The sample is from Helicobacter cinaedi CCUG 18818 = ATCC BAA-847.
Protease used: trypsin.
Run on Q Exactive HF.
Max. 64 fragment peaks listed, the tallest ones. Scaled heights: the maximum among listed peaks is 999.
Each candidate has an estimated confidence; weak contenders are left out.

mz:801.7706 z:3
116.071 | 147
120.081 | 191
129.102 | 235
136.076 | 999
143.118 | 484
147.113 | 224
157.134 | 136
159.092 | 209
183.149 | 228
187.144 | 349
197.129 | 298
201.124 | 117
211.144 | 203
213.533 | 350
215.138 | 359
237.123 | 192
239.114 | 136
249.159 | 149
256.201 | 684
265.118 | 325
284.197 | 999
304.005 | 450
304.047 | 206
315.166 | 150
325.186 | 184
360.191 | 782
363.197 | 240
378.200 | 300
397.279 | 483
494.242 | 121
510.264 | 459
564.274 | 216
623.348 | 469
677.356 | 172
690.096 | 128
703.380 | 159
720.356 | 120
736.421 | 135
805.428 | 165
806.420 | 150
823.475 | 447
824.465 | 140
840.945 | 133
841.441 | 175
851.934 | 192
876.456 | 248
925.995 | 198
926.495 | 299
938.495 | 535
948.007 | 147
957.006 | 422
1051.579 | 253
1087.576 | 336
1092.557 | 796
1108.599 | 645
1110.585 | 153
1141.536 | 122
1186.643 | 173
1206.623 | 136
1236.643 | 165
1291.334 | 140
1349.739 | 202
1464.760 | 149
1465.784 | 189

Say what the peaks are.
| m/z | ion |
|---|---|
| 120.081 | imm. F |
| 136.076 | imm. Y |
| 183.149 | LP-CO internal |
| 187.144 | a2 |
| 197.129 | b2-H2O |
| 201.124 | SL internal |
| 211.144 | LP internal |
| 215.138 | b2 |
| 237.123 | TY-CO internal |
| 239.114 | TH internal |
| 265.118 | TY internal |
| 360.191 | b3-H2O |
| 363.197 | y3 |
| 378.200 | b3 |
| 510.264 | y4 |
| 564.274 | PITHD internal |
| 623.348 | y5 |
| 677.356 | PITHDL internal |
| 736.421 | y6 |
| 823.475 | y7 |
| 851.934 | y15++ |
| 938.495 | y8 |
| 948.007 | y17-H2O++ |
| 957.006 | y17++ |
| 1051.579 | y9 |
| 1108.599 | y10 |
| 1236.643 | y11 |
| 1349.739 | y12 |
| 1464.760 | y13 |
| 1465.784 | b13 |

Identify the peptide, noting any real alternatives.
ITYLPITHDLQGIDSLIFTSR (0.99)